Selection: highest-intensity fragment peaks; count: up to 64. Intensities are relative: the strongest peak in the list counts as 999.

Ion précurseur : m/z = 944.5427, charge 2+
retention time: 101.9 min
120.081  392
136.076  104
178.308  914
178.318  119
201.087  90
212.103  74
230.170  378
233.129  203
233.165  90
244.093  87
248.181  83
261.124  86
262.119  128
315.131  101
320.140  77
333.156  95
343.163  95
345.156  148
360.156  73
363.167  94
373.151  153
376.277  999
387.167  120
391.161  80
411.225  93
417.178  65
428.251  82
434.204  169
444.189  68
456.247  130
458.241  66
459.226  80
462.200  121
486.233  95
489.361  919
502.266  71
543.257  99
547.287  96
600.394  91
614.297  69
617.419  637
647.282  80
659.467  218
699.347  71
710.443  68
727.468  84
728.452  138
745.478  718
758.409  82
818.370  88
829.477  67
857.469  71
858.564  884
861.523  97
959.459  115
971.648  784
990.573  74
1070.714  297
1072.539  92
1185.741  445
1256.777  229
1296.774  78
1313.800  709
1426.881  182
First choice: AEGGFLGADVILQQLK(tmt)
Confidence: firm
Theoretical neutral mass: 1887.0669 Da; Error: +2.1 ppm; Explained intensity: 68%; Residues the ladder does not order: A1-E2
What each peak is:
120.081  392 (F immonium)
136.076  104 (none)
178.308  914 (none)
178.318  119 (none)
201.087  90 (b2)
212.103  74 (none)
230.170  378 (intact tag)
233.129  203 (none)
233.165  90 (none)
244.093  87 (int. EGG)
248.181  83 (none)
261.124  86 (none)
262.119  128 (int. GGF)
315.131  101 (b4)
320.140  77 (none)
333.156  95 (none)
343.163  95 (int. GADV)
345.156  148 (none)
360.156  73 (none)
363.167  94 (none)
373.151  153 (none)
376.277  999 (y1)
387.167  120 (none)
391.161  80 (int. EGGF)
411.225  93 (none)
417.178  65 (none)
428.251  82 (none)
434.204  169 (a5)
444.189  68 (b5-H2O)
456.247  130 (none)
458.241  66 (none)
459.226  80 (none)
462.200  121 (b5)
486.233  95 (none)
489.361  919 (y2)
502.266  71 (none)
543.257  99 (none)
547.287  96 (none)
600.394  91 (y3-NH3)
614.297  69 (b7-H2O)
617.419  637 (y3)
647.282  80 (none)
659.467  218 (none)
699.347  71 (none)
710.443  68 (none)
727.468  84 (y4-H2O)
728.452  138 (y4-NH3)
745.478  718 (y4)
758.409  82 (none)
818.370  88 (b9)
829.477  67 (none)
857.469  71 (none)
858.564  884 (y5)
861.523  97 (none)
959.459  115 (none)
971.648  784 (y6)
990.573  74 (none)
1070.714  297 (y7)
1072.539  92 (none)
1185.741  445 (y8)
1256.777  229 (y9)
1296.774  78 (y10-NH3)
1313.800  709 (y10)
1426.881  182 (y11)

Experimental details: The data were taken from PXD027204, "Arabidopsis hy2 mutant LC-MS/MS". The sample derives from Arabidopsis thaliana. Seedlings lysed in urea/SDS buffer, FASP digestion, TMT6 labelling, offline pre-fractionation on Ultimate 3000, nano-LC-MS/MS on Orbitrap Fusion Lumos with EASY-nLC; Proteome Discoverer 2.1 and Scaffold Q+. Experimental condition: strain: Col-4; material: seedlings; genotype: wild type; medium: half-strength Murashige and Skoog, 1% sucrose, agar; fraction: 5. The sample was digested using trypsin. The instrument was Orbitrap Fusion Lumos, and the fragmentation method was HCD.